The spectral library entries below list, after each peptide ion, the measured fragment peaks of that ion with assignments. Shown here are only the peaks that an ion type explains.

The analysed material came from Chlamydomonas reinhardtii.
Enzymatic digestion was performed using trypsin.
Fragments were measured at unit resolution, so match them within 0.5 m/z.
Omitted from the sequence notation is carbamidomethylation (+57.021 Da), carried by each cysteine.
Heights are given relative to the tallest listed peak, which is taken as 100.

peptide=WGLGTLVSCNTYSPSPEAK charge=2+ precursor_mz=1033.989
444.3 14 y4
610.3 19 b6-18 or y6-18
628.4 35 y6 or b6
709.5 22 b7-18
710.5 9 b7-18 M+1
715.3 35 y7
716.4 15 y7 M+1
727.5 12 b7
728.4 6 b7 M+1
878.5 8 y8
912.7 12 y17(2+)
979.5 10 y9
980.6 7 y9 M+1
1025.1 6 p-18(2+)
1093.7 15 y10
1253.6 17 y11
1254.6 12 y11 M+1
1323.6 7 y12-17
1334.7 11 b12-18
1340.7 100 y12
1341.7 67 y12 M+1
1352.8 6 b12
1421.7 11 b13-18 or y13-18
1422.9 11 b13-17 or y13-17
1439.8 44 y13
1440.7 39 y13 M+1
1552.9 12 y14
1553.9 12 y14 M+1
1710.9 5 y16
1711.9 6 y16 M+1
Probability correct: 99%

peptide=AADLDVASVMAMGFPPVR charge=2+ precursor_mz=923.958
468.3 100 y4
469.3 22 y4 M+1
615.4 27 y5
672.4 41 y6
673.4 15 y6 M+1
803.5 21 y7
804.5 12 y7 M+1
842.5 11 b9
874.6 19 y8
1005.6 37 y9
1006.6 23 y9 M+1
1044.5 10 b11
1104.7 14 y10
1105.6 9 y10 M+1
1175.5 16 b12
1191.7 15 y11
1232.7 13 b13
1233.6 9 b13 M+1
1262.7 14 y12
1263.7 13 y12 M+1
1361.7 24 y13
1379.8 62 b14
1380.7 50 b14 M+1
1672.9 10 b17
Probability correct: 99%